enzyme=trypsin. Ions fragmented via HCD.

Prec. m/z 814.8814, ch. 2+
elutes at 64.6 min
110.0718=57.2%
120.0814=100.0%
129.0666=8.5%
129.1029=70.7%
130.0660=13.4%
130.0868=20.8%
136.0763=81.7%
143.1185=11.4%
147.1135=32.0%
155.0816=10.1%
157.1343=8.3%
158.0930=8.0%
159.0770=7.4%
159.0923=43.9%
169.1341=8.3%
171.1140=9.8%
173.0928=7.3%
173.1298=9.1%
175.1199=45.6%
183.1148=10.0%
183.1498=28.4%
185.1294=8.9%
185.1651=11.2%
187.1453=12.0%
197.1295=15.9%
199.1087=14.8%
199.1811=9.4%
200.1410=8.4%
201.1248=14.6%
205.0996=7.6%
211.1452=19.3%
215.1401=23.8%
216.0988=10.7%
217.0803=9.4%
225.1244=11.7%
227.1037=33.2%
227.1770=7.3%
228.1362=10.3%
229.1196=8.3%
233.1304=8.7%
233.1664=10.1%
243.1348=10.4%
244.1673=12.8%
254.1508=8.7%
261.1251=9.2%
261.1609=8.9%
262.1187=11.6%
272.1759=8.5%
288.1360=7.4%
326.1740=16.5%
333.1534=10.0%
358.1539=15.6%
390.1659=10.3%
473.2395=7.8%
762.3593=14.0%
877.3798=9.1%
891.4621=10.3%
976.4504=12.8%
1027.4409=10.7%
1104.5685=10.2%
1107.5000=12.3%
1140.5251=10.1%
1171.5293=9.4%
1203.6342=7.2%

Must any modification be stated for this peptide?
No reportable modification.

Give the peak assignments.
147.1135 y(1) +K, 473.2395 y(3) +YY, 1027.4409 y(7), 1140.5251 y(8) +I, 261.1251 b(2) +YP, 390.1659 b(3) +E, 129.1029 y(1)-H2O, 130.0868 y(1)-NH3, 233.1304 a(2), 326.1740 int. PEV, 120.0814 immonium F, 136.0763 immonium Y

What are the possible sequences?
YPEVIDFYEYYK
Confidence in the match: firm

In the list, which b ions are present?
b2 and b3.

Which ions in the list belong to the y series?
y1, y3, y7 and y8.

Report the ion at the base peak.
The ion immonium F gives the peak at m/z 120.0814; it corresponds to the immonium ion of phenylalanine.

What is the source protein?
glutamate synthase (ferredoxin) (FdGOGAT-B, A0A866W0J1), residues 402 to 413; it is shared, with other genes numbering 6.